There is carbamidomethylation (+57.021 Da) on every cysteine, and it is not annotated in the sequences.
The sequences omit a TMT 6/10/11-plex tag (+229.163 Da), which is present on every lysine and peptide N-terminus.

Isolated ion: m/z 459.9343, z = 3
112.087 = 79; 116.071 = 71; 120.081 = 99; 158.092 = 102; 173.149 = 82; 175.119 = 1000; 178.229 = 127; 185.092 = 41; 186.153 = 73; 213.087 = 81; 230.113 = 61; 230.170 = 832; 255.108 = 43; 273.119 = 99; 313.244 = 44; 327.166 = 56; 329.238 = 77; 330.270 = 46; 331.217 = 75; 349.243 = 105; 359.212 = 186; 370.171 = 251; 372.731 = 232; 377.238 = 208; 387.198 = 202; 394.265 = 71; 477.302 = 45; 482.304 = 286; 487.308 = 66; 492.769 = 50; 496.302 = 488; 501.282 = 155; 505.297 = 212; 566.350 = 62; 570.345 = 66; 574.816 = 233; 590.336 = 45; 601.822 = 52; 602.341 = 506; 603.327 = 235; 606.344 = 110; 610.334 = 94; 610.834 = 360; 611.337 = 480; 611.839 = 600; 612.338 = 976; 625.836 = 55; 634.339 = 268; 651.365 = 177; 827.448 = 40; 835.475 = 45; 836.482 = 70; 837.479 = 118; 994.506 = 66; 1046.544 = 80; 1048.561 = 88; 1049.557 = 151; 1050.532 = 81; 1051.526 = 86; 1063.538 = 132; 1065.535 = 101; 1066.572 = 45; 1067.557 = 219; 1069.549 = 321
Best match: FQEKPDR, secure
Mods: only the fixed ones | Formula: C56[13C]8H102N14[15N]2O17 | Matched intensity: 44% | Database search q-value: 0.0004 | Source protein: Secernin-1 (Scrn1, Q6AY84) | Location: 337-343 | Taxon: Rattus norvegicus
Marked peaks: 112.087 is immonium R-NH3; 120.081 is immonium F; 158.092 is y1-NH3; 175.119 is y1; 230.170 is tag ion; 273.119 is y2-NH3; 349.243 is a1; 370.171 is y3-NH3; 372.731 is y4²⁺; 377.238 is b1; 387.198 is y3; 477.302 is a2; 492.769 is y6-NH3²⁺; 496.302 is b4²⁺; 501.282 is y6²⁺; 505.297 is b2; 570.345 is internal KPD; 602.341 is b6²⁺; 606.344 is a3; 634.339 is b3

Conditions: Species of origin: Rattus norvegicus. Thermal proteome profiling is applied to tissues from animals dosed with the histone deacetylase inhibitor panobinostat, and to whole blood, to map proteome-wide thermal stability and organ-specific target and off-target engagement. Samples heated across a temperature range are multiplexed with TMT10 labels, so each run holds several temperature points. The proteins were cleaved with trypsin. Spectra were acquired by HCD fragmentation; the instrument was Q Exactive.